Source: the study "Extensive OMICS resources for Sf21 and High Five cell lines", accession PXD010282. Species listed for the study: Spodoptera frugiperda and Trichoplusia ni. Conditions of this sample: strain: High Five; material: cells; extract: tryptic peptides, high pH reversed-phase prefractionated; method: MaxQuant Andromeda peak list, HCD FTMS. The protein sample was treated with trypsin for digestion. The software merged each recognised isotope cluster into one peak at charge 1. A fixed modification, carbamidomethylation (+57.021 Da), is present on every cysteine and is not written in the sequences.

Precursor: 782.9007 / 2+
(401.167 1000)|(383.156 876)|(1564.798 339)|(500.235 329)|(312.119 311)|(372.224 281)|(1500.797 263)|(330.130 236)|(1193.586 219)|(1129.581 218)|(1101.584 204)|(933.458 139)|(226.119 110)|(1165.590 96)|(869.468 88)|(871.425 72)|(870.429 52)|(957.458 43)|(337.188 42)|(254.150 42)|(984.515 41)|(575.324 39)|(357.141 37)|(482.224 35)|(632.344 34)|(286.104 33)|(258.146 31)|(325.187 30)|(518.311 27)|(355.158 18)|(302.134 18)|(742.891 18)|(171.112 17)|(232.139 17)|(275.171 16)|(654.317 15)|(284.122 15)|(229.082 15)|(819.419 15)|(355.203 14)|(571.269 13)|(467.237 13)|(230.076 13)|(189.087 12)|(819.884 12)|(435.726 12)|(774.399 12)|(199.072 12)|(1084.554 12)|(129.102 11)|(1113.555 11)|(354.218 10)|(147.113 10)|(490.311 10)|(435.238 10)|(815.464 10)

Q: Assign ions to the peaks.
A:
1564.798 precursor
372.224 y3
1193.586 b10
1129.581 b10-CH4SO
933.458 b8
1165.590 a10
869.468 b8-CH4SO
575.324 b5
632.344 y5
258.146 y2-NH3
518.311 b4
275.171 y2
654.317 y11 2+
819.419 b7
355.203 y3-NH3
467.237 b8 2+
774.399 precursor-NH3 2+
129.102 y1-H2O
354.218 b3-NH3
147.113 y1
490.311 a4

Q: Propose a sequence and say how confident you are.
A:
- RTLFGPM[Oxidation]NPYPQK (confidence 0.99)